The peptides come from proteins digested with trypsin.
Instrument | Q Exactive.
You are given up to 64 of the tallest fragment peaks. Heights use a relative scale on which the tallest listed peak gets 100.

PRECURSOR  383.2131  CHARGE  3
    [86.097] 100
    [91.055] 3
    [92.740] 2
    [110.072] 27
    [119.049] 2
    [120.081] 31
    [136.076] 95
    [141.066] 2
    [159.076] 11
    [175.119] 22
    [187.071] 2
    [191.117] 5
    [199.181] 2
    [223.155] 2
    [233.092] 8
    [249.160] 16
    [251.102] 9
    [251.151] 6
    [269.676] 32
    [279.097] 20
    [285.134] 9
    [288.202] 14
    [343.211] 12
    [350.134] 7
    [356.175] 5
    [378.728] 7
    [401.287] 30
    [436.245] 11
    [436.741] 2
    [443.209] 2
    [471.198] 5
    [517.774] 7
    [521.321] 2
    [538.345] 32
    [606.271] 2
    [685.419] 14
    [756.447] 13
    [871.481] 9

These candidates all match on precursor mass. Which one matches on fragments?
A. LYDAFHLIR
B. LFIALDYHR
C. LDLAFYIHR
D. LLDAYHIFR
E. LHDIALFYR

A - LYDAFHLIR.

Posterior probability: 0.99
Peak labels: 86.097 -> immonium L/I, 136.076 -> immonium Y, 538.345 -> y4, 269.676 -> y4++, 120.081 -> immonium F, 401.287 -> y3, 110.072 -> immonium H, 175.119 -> y1, 279.097 -> internal YD, 249.160 -> a2, 288.202 -> y2, 685.419 -> y5, 756.447 -> y6, 343.211 -> y5++, 436.245 -> y7++, 159.076 -> internal DA-CO, 871.481 -> y7, 251.102 -> internal YD-CO, 285.134 -> internal FH, 378.728 -> y6++, 517.774 -> y8++, 350.134 -> internal YDA, 251.151 -> internal HL, 471.198 -> internal DAFH, 223.155 -> internal HL-CO, 187.071 -> internal DA, 521.321 -> y4-NH3